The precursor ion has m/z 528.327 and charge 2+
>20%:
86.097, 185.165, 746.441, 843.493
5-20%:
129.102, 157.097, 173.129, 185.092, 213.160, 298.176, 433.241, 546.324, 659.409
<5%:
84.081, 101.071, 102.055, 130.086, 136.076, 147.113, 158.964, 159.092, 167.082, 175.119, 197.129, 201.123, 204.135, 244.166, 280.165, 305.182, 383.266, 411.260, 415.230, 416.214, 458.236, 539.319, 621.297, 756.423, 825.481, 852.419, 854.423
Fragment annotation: y1 = 147.113 | y2 = 204.135 | y3 = 305.182 | y4 = 433.241 | y5 = 546.324 | y6 = 659.409 | y7 = 746.441 | y8 = 843.493 | b2 = 213.160 | y1-H2O = 129.102 | y1-NH3 = 130.086 | y4-H2O = 415.230 | y4-NH3 = 416.214 | y8-H2O = 825.481 | a2 = 185.165 | int PS-CO = 157.097 | int PS-H2O = 167.082 | int SL-CO = 173.129 | int PS = 185.092 | int VP = 197.129 | int SL = 201.123 | int PSL-H2O = 280.165 | int PSL = 298.176 | int PSLI = 411.260 | int PSLIQ = 539.319 | imm. K-NH3 = 84.081 | imm. L/I = 86.097 | imm. Q = 101.071
Likeliest peptide: IVPSLIQTGK (confidence 0.99)
Matched intensity: 91%
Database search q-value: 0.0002
Protein: Putative 2-alkenal reductase (NVIE_011300, A0A060HP70)
Protein's organism: Nitrososphaera viennensis
Measured neutral mass: 1054.639 Da

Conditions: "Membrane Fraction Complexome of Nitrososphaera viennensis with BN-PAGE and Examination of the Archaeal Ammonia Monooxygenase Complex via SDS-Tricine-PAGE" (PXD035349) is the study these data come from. Sample species: Nitrososphaera viennensis EN76. Conditions of this sample: strain: EN76; material: membrane fraction; medium: freshwater medium with ammonium chloride and pyruvate; setting: continuous bioreactor culture; extract: n-dodecyl-beta-D-maltoside solubilised membrane proteins, gel bands. Digestion of the proteins employed trypsin. Instrument = Q Exactive HF. Fragments with a clear isotope pattern were recalculated as singly charged ions.